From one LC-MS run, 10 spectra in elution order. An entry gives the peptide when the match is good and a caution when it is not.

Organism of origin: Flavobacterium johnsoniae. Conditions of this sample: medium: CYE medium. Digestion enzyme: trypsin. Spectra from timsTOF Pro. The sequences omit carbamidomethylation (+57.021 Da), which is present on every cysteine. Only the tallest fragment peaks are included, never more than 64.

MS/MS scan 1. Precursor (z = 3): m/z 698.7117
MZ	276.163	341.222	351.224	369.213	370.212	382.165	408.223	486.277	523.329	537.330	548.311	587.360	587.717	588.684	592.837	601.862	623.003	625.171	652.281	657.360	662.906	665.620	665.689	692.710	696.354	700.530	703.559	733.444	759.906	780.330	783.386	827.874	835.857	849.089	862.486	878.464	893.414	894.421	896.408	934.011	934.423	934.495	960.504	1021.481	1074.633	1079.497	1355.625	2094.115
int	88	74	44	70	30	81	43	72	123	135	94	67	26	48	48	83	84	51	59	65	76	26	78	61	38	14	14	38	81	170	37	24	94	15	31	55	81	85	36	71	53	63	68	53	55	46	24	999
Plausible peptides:
1) VQLVHKPTGIQIQCSETR, probability 90%
Molecular formula: C89H152N28O28S
Annotated peaks: 276.16: y2, 652.28: y5, 780.33: y6, 893.41: y7, 1021.48: y8, 934.01: y16^2, 623.00: y16^3, 665.69: y17^3, 341.22: b3, 537.33: b10^2, 960.50: b17^2, 382.17: y6-NH3^2, 592.84: b11-NH3^2, 692.71: precursor-H2O^3, 2094.12: precursor, 369.21: PTGI internal, 370.21: QIQ internal, 894.42: y7 isotope

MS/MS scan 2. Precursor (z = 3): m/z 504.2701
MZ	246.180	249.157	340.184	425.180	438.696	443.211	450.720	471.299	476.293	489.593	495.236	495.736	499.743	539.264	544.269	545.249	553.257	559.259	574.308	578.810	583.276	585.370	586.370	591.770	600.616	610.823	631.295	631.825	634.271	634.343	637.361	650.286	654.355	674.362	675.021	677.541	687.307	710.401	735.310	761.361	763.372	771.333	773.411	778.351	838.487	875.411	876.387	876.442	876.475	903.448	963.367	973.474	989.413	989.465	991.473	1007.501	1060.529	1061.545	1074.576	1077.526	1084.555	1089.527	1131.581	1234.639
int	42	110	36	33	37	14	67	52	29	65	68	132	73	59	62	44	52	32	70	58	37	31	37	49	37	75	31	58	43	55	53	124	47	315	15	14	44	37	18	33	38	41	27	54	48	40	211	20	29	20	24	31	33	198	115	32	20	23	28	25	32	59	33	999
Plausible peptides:
1) YLSEYRNPELVK, probability 90%
Molecular formula: C69H107N17O21
Annotated peaks: 246.18: y2, 574.31: y9^2, 1234.64: y10, 674.36: y11^2, 249.16: a2, 340.18: PEL internal

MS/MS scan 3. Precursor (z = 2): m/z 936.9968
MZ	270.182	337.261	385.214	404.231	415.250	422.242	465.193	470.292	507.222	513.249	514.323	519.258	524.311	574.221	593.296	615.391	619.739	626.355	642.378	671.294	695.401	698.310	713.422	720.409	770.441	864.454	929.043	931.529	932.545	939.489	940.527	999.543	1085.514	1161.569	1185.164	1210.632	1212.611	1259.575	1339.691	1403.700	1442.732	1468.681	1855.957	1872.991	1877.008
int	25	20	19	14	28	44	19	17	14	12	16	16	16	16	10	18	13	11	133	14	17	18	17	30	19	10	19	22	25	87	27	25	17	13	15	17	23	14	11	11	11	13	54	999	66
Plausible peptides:
1) LKLDATAGYNYQLFQK, probability 90%
Molecular formula: C87H133N21O25
Annotated peaks: 422.24: y3, 1403.70: y12, 470.29: b4, 642.38: b6, 713.42: b7, 770.44: b8, 1210.63: b11, 404.23: y3-H2O, 337.26: b3-H2O, 524.31: b5-NH3, 695.40: b7-H2O, 1872.99: precursor

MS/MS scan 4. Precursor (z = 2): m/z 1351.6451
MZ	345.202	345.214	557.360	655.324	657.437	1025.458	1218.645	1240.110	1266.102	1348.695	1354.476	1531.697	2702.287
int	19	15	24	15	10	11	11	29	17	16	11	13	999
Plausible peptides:
1) ATPDESILSQENAETDETDVVIPTK, probability 60%
2) anything else, probability 40%
Annotated peaks: 345.21: y3, 557.36: y5, 2702.29: precursor

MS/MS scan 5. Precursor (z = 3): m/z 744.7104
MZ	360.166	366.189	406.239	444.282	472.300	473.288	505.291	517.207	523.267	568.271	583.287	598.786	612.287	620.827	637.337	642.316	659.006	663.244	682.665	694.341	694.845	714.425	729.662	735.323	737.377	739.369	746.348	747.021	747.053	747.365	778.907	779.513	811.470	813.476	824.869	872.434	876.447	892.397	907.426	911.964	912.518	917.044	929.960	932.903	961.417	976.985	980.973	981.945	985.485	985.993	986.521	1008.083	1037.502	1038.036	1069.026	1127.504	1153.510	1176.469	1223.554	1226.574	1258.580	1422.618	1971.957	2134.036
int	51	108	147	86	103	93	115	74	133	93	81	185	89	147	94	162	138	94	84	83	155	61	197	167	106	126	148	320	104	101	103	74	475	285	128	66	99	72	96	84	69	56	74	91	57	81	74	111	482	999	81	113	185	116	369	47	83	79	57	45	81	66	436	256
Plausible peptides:
1) VYFASDQHFGAPTPELSLPR, probability 90%
Molecular formula: C103H150N26O30
Annotated peaks: 714.43: y6, 811.47: y7, 406.24: y7^2, 912.52: y8, 505.29: y9^2, 876.45: y16^2, 911.96: y17^2, 985.49: y18^2, 568.27: b5, 1223.55: b11, 612.29: b11^2, 980.97: b18^2, 976.99: y18-NH3^2, 985.99: y18^2 isotope

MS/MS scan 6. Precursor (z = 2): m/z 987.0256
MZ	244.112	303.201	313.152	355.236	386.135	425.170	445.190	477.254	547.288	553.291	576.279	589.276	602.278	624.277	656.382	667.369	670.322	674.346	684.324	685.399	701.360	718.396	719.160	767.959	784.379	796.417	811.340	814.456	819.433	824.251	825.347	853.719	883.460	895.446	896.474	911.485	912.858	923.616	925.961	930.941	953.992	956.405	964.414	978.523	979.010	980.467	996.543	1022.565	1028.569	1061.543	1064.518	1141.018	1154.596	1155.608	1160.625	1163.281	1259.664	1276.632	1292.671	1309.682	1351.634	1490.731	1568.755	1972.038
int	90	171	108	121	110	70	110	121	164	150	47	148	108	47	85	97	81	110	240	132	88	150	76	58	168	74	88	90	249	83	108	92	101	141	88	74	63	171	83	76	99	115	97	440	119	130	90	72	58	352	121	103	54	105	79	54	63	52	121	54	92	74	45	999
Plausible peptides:
1) QLLSELEVNQTGVCVGVK, probability 90%
Molecular formula: C84H145N23O29S
Annotated peaks: 303.20: y3, 718.40: y7, 819.43: y8, 1061.54: y10, 1160.63: y11, 355.24: b3, 1154.60: b10, 701.36: y7-NH3, 553.29: b5-H2O, 667.37: b6-NH3, 796.42: b7-NH3, 978.52: precursor-NH3^2

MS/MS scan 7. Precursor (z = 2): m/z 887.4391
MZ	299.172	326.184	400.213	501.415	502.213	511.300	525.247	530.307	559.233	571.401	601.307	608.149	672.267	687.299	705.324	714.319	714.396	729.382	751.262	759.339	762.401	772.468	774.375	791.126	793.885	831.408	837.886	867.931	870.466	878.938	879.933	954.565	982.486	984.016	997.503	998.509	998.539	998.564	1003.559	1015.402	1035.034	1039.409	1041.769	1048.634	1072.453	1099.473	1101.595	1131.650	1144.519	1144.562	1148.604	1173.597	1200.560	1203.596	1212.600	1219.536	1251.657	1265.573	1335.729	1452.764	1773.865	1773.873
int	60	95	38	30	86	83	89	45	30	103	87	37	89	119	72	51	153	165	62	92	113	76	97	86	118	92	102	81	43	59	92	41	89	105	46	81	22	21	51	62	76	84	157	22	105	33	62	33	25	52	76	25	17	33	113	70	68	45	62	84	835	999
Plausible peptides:
1) INANEAYFHLFQHGL, probability 90%
Molecular formula: C83H116N22O22
Annotated peaks: 326.18: y3, 601.31: y5, 714.40: y6, 299.17: b3, 1144.56: y9-NH3, 759.34: b7-NH3, 1773.87: precursor

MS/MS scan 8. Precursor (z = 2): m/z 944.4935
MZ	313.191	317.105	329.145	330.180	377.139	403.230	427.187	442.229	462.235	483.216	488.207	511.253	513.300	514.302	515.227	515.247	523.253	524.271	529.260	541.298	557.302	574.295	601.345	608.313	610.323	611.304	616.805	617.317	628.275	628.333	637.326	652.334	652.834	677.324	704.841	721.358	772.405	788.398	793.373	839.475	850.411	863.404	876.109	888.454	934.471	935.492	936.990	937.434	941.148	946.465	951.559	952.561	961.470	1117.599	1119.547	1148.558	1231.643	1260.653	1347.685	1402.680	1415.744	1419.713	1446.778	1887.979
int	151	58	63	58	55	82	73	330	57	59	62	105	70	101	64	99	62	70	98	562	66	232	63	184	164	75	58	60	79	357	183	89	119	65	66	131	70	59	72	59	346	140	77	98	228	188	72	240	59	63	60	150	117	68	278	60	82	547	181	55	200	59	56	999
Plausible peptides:
1) IAQEVSPLLSEFGNDIR, probability 99%
Molecular formula: C83H134N22O28
Annotated peaks: 403.23: y3, 574.30: y5, 721.36: y6, 850.41: y7, 937.43: y8, 1260.65: y11, 1347.69: y12, 1446.78: y13, 788.40: y14^2, 313.19: b3, 442.23: b4, 541.30: b5, 628.33: b6, 951.56: b9, 524.27: b5-NH3, 610.32: b6-H2O, 611.30: b6-NH3, 513.30: a5, 935.49: precursor-H2O^2, 1887.98: precursor, 329.15: AQE internal

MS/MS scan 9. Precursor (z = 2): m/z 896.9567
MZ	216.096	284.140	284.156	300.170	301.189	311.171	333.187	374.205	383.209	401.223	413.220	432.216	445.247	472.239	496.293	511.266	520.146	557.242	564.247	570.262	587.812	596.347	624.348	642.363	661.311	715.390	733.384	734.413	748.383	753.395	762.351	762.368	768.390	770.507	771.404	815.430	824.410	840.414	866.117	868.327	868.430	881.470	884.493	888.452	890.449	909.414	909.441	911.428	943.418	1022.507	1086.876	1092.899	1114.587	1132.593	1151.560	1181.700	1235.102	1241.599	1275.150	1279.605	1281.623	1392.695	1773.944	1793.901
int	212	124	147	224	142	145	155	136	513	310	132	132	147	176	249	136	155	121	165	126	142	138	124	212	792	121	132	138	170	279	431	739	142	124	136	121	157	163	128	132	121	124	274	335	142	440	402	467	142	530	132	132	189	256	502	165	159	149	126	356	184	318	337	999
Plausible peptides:
1) IWTIGAEIFTPCAASR, probability 99%
Molecular formula: C81H125N21O23S
Annotated peaks: 333.19: y3, 564.25: y5, 661.31: y6, 762.35: y7, 909.41: y8, 1022.51: y9, 1151.56: y10, 1279.61: y12, 1392.70: y13, 840.41: y15^2, 300.17: b2, 401.22: b3, 642.36: b6, 771.40: b7, 884.49: b8, 1132.59: b10, 383.21: b3-H2O, 496.29: b4-H2O, 624.35: b6-H2O, 753.40: b7-H2O, 1114.59: b10-H2O, 888.45: precursor-NH3^2

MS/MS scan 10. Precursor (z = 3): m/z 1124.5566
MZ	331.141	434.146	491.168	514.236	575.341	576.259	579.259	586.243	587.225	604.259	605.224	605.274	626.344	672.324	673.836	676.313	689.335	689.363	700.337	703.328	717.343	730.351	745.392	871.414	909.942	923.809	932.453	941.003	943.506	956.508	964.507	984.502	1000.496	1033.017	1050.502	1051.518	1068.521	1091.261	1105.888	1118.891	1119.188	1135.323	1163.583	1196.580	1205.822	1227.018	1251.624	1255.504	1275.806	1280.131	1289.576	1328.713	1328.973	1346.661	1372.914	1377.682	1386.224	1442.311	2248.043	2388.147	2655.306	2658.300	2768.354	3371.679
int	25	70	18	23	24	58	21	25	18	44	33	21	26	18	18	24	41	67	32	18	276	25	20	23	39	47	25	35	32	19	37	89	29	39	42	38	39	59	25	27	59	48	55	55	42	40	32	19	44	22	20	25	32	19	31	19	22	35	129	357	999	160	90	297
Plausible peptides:
1) GICCLIPGIPGMSENIEAISIVDNYLEHTR, probability 90%
Molecular formula: C145H235N39O47S3
Annotated peaks: 932.45: y7, 1346.66: y11, 673.84: y11^2, 2388.15: y21, 2655.31: y24, 2768.35: y25, 331.14: b3, 491.17: b4, 604.26: b5, 717.34: b6, 871.41: b8, 984.50: b9, 586.24: b5-H2O, 1251.62: b12-H2O, 576.26: a5, 956.51: a9, 1118.89: precursor-NH3^3